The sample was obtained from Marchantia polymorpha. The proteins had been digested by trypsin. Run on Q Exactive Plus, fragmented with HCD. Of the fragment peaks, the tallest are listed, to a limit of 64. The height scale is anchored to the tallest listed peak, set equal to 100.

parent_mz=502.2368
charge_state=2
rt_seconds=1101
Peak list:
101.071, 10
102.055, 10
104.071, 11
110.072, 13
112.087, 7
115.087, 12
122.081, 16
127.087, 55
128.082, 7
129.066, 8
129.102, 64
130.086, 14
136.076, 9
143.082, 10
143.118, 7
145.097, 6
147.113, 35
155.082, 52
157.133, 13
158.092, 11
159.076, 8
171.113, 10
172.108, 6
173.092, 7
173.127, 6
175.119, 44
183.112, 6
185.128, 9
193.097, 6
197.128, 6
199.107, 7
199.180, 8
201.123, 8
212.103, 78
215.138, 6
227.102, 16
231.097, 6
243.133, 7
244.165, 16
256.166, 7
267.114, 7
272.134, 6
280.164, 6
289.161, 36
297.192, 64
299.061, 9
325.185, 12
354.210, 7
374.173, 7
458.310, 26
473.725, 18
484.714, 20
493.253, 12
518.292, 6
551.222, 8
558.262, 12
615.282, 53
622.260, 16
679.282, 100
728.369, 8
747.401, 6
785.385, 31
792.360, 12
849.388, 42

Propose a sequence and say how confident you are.
  GPGLGAM[+15.9949]DNR	almost certain

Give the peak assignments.
internal-GA-CO 101.07, Imm-R-NH3 112.09, a2 127.09, internal-GA 129.07, internal-GL-CO 143.12, b2 155.08, y1-NH3 158.09, internal-GL 171.11, y1 175.12, b3 212.10, y2-NH3 272.13, y2 289.16, a4 297.19, b4 325.19, y9²⁺ 473.73, y4 551.22, y5-CH4SO 558.26, y6-CH4SO 615.28, y5 622.26, y6 679.28, y7-CH4SO 728.37, y8-CH4SO 785.39, y7 792.36, y8 849.39

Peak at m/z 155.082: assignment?
m/z 155.082 is b2: the first 2 residues (GP), charge 1+.

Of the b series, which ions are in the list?
b2, b3 and b4.